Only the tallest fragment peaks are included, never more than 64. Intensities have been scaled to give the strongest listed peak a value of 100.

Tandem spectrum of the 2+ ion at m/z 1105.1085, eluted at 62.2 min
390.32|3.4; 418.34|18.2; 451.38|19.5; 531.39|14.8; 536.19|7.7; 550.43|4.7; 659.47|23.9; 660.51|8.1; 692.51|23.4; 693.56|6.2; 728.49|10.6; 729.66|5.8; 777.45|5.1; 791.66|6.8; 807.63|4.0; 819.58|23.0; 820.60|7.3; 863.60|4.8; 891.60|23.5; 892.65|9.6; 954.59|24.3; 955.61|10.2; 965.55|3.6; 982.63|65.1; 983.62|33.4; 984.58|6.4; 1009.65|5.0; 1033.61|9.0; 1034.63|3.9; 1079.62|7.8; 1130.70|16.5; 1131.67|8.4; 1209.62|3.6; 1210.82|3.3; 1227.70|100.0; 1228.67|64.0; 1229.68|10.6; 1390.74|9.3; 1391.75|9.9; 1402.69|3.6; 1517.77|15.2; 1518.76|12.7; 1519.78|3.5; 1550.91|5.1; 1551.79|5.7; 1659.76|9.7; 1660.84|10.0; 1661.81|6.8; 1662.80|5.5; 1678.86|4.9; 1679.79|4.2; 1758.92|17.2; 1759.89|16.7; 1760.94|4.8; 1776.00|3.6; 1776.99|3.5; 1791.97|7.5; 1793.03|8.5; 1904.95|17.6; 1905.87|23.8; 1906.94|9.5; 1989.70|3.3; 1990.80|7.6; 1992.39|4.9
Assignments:
  451.38 y(1)
  550.43 y(2)
  692.51 y(4)
  807.63 y(5)
  1033.61 y(7)
  1130.70 y(8)
  1227.70 y(9)
  1390.74 y(10)
  1550.91 y(11)
  1678.86 y(12)
  1791.97 y(13)
  418.34 b(1)
  531.39 b(2)
  659.47 b(3)
  819.58 b(4)
  982.63 b(5)
  1079.62 b(6)
  1402.69 b(9)
  1517.77 b(10)
  1659.76 b(12)
  1758.92 b(13)
  1209.62 y(9)-H2O
  965.55 b(5)-NH3
  390.32 a(1)
  954.59 a(5)
  660.51 b(3)+i
  693.56 y(4)+i
  820.60 b(4)+i
  983.62 b(5)+i
  1034.63 y(7)+i
  1131.67 y(8)+i
  1210.82 y(9)-H2O+i
  1228.67 y(9)+i
  1391.75 y(10)+i
  1518.76 b(10)+i
  1551.79 y(11)+i
  1679.79 y(12)+i
  1759.89 b(13)+i
  1793.03 y(13)+i
Proposed peptides:
1. [iTRAQ8plex]-LLQC[Carbamidomethyl]YPPPEDAAVK[iTRAQ8plex] (99%)
PTMs: an iTRAQ 8-plex tag on the N-terminus, carbamidomethylation on C4 and an iTRAQ 8-plex tag on K14 | Chemical formula: C86[13C]14H161N23[15N]2O28S | Precursor error: -2.2 ppm | Share of listed intensity explained: 75% | Bonds covered: 11 of 13 | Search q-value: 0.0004

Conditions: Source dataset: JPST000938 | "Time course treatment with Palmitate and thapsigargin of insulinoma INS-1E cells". The sample under study is from Rattus rattus. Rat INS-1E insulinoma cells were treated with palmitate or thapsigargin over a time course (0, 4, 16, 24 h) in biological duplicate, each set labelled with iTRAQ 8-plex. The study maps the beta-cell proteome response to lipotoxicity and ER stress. Experimental condition: material: INS-1E insulinoma cells; strain: INS-1E. Protease for the digest: trypsin. MS instrument: LTQ Orbitrap Velos | fragmentation: CID. MS2 resolution: low (0.5 m/z tolerance).